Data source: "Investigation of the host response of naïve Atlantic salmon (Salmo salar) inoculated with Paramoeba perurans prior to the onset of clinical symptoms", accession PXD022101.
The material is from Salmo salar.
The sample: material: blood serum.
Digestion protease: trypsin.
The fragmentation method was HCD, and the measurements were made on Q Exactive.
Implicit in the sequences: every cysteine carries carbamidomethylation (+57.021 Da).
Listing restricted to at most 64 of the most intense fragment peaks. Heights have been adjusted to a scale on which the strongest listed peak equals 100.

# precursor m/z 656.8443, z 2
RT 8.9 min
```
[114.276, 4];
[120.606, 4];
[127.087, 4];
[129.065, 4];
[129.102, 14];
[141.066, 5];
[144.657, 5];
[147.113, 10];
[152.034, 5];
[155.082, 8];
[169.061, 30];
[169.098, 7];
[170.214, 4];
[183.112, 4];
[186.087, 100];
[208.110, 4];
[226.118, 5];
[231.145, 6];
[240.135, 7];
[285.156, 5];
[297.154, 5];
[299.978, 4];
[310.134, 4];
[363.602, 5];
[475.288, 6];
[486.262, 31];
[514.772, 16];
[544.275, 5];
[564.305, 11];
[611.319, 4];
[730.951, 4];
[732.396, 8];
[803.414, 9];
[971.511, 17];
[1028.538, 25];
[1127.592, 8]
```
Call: GQVGPAAEQAKEK
Posterior probability: 0.99
Formula: C55H93N17O20 | Share of listed intensity explained: 78% | Backbone bonds with an ion: 6 of 12 | Protein match: Apolipoprotein A-I (APOA1, B5XBH3) | Protein's organism: Salmo salar | Neutral mass: 1311.674 Da
Identified fragments: 127.087 int GP-CO | 129.102 y1-H2O | 147.113 y1 | 155.082 int GP | 169.061 b2-NH3 | 169.098 int PA | 186.087 b2 | 226.118 int GPA | 240.135 int PAA | 285.156 b3 | 297.154 int GPAA | 475.288 y4 | 486.262 y9(2+) | 514.772 y10(2+) | 564.305 y11(2+) | 732.396 y6 | 971.511 y9 | 1028.538 y10